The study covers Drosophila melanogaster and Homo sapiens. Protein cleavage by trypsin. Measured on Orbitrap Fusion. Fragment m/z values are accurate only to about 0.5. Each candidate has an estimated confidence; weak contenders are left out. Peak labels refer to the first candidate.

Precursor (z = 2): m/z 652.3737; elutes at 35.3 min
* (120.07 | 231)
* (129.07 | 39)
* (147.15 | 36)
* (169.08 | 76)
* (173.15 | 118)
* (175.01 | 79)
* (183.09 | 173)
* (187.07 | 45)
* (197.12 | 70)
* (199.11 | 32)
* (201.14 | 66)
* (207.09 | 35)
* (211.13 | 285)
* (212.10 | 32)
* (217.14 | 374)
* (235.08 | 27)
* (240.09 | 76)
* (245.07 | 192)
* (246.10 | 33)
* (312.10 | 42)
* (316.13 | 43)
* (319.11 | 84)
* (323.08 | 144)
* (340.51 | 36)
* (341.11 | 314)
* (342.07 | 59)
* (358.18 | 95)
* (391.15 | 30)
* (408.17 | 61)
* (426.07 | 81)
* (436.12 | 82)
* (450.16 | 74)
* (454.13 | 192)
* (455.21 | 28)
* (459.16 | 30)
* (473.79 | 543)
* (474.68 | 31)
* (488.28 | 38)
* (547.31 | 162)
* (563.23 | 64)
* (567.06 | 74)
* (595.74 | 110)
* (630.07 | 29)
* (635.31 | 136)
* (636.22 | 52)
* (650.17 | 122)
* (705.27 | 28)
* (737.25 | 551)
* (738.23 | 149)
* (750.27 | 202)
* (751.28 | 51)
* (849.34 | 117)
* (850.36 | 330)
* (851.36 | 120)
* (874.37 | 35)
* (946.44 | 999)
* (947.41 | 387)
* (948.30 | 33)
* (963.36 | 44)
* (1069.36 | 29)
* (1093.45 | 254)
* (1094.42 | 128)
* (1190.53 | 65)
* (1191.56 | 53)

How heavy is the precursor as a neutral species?
The neutral mass is 1302.733 Da, from (m/z − 1.00728) × 2.

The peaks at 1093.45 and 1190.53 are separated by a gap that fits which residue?
The gap is 97.08, which matches proline (P), residue mass 97.05.

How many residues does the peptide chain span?
11 residues.

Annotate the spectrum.
175.01 -> y1+ +R, 488.28 -> y4+ +SLL, 635.31 -> y5+ +F, 750.27 -> y6+ +D, 849.34 -> y7+ +V, 946.44 -> y8+ +P, 473.79 -> y8++, 1093.45 -> y9+ +F, 547.31 -> y9++, 1190.53 -> y10+ +P, 595.74 -> y10++, 211.13 -> b2+ +IP, 358.18 -> b3+ +F, 183.09 -> a2+, 120.07 -> imm. F, 636.22 -> y5+ iso1, 751.28 -> y6+ iso1, 947.41 -> y8+ iso1, 1094.42 -> y9+ iso1, 1191.56 -> y10+ iso1

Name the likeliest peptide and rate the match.
- IPFPVDFSLLR | 0.99

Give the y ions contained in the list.
y1, y4, y5, y6, y7, y8, y9 and y10.

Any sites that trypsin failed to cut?
No.